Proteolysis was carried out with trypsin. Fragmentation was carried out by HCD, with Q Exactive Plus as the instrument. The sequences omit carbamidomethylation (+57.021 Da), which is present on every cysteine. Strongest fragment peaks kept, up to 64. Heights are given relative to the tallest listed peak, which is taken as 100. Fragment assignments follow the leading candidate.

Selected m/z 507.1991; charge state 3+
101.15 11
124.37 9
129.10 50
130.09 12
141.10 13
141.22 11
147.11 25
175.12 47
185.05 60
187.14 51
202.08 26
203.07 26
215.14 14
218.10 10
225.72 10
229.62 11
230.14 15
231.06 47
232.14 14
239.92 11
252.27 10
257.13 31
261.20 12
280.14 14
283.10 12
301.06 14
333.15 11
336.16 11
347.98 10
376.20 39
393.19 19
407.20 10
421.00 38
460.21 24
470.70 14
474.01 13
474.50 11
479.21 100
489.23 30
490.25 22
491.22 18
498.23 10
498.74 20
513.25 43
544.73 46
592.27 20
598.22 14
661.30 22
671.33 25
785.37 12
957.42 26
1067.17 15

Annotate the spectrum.
175.12 y1; 232.14 y2; 376.20 y4; 513.25 y5; 257.13 y5²⁺; 671.33 y7; 336.16 y7²⁺; 785.37 y8; 393.19 y8²⁺; 957.42 y10; 479.21 y10²⁺; 544.73 y11²⁺; 231.06 b2; 470.70 y10-NH3²⁺; 203.07 a2; 202.08 int(SN)

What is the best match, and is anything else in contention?
DDSNMGDNSAHGSGR [almost certain]

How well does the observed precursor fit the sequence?
The calculated m/z is 507.1991, so the error is +0.1 ppm.

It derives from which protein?
MI domain-containing protein (AXG93_2964s1260, A0A176VIT2), residues 724 to 738.

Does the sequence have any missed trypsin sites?
The peptide contains none.

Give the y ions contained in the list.
y1, y2, y4, y5, y7, y8, y10 and y11.